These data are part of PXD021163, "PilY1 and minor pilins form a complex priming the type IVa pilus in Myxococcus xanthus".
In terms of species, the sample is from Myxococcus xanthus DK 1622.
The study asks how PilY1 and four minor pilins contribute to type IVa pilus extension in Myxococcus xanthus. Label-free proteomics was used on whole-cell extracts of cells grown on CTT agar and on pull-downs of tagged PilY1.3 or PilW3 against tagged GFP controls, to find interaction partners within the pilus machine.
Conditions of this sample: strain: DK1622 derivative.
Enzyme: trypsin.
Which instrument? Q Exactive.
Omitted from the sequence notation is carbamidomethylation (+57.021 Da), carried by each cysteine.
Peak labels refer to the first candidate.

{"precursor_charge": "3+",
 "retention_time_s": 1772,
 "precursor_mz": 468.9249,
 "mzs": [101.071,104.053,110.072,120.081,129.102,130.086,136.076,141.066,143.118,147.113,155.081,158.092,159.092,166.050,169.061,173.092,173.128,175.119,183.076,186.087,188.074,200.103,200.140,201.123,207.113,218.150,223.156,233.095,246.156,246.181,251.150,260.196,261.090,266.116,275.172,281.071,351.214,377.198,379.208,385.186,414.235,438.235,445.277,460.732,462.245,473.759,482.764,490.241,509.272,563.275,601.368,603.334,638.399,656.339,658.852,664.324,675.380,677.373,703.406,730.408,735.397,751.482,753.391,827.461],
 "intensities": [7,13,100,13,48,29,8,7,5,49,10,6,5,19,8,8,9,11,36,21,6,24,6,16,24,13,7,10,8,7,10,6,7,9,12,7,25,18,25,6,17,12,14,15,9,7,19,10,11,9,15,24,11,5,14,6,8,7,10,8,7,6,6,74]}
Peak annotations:
101.071 → immonium Q
110.072 → immonium H
129.102 → y1-H2O
130.086 → y1-NH3
147.113 → y1
158.092 → int(QG-CO)
183.076 → b2-NH3
186.087 → int(QG)
200.103 → b2
200.140 → y2-H2O
201.123 → y2-NH3
218.150 → y2
223.156 → int(LH-CO)
251.150 → int(LH)
275.172 → y3
379.208 → int(GALH)
414.235 → y9++
445.277 → y5
473.759 → y10-H2O++
482.764 → y10++
601.368 → y7
603.334 → y13++
658.852 → y14-NH3++
730.408 → y8
827.461 → y9
Ranking:
* AQGALHPEGVGLGAK (99%)
Mods: none | Calculated mass: 1403.7521 Da | Share of listed intensity explained: 61% | Taxon: Myxococcus xanthus | Neutral mass: 1403.753 Da | Order not shown by the fragments: A1-Q2, G3-L5, G9-V10, G11-L12